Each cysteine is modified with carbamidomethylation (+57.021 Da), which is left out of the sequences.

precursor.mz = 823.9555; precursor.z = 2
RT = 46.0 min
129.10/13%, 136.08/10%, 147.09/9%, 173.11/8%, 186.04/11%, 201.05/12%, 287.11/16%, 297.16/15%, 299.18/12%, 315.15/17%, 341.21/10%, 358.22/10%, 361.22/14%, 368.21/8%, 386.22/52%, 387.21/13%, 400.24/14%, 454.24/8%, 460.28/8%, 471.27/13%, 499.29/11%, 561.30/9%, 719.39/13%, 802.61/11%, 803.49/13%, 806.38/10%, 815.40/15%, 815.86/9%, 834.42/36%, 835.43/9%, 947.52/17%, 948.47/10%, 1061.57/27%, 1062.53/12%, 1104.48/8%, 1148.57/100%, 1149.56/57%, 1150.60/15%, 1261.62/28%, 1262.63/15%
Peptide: VTNAISNIDSATVTLK
Confidence: 99%
PTMs: none
Molecular formula: C70H123N19O26
Intensity explained: 79%
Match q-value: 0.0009
Stretches of unproven order: V1-T2, S10-A11, T14-L15
Peaks accounted for:
y1-H2O	129.10
y1	147.09
a2	173.11
b2	201.05
a3	287.11
b3-H2O	297.16
b3	315.15
a4	358.22
y3	361.22
b4-H2O	368.21
b4	386.22
b4+i	387.21
y4	460.28
a5	471.27
b5	499.29
y5	561.30
y7	719.39
y8	834.42
y8+i	835.43
y9	947.52
y9+i	948.47
y10	1061.57
y10+i	1062.53
y11	1148.57
y11+i	1149.56
y12	1261.62
y12+i	1262.63

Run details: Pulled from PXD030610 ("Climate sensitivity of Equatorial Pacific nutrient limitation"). For digestion, trypsin was used. Spectra from Orbitrap Fusion, fragmentation method HCD. Fragment tolerance: 0.5 m/z.